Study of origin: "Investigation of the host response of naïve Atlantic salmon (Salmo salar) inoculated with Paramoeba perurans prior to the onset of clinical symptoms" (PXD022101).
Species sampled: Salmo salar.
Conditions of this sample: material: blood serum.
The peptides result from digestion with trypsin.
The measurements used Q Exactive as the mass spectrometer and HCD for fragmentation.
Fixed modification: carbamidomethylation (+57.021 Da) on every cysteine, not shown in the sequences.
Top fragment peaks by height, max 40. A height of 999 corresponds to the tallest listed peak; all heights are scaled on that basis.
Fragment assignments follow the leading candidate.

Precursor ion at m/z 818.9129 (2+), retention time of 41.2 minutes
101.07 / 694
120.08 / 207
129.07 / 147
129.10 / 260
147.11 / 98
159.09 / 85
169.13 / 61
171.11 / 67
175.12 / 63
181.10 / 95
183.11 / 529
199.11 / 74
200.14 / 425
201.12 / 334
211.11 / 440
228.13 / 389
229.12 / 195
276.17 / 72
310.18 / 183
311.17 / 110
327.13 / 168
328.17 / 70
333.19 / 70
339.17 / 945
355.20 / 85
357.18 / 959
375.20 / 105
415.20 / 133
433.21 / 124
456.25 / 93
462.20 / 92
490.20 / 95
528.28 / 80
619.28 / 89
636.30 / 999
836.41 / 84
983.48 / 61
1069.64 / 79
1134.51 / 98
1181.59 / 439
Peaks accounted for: [(147.11, "y1+"), (310.18, "y2+"), (636.30, "y5+"), (836.41, "y7+"), (983.48, "y8+"), (1181.59, "y10+"), (229.12, "b2+"), (357.18, "b3+"), (456.25, "b4+"), (129.10, "y1-H2O+"), (619.28, "y5-NH3+"), (211.11, "b2-H2O+"), (339.17, "b3-H2O+"), (201.12, "a2+"), (171.11, "PT-CO internal"), (181.10, "PT-H2O internal"), (199.11, "PT internal"), (200.14, "VQ-CO internal"), (228.13, "VQ internal"), (327.13, "PND internal"), (433.21, "PTFS internal"), (490.20, "PNDY internal"), (101.07, "imm. Q"), (120.08, "imm. F")]
Proposed sequence: EVQVPTFSIPNDYK, 0.99
Modified residues: none
Monoisotopic mass: 1635.8144 Da
Precursor mass error: -1.9 ppm
Explained intensity: 80%
Cleavages seen: 8 of 13
Species: Salmo salar
Precursor neutral mass: 1635.811 Da
Order taken from the database: E1-V2, P5-T6, S8-I9, P10-D12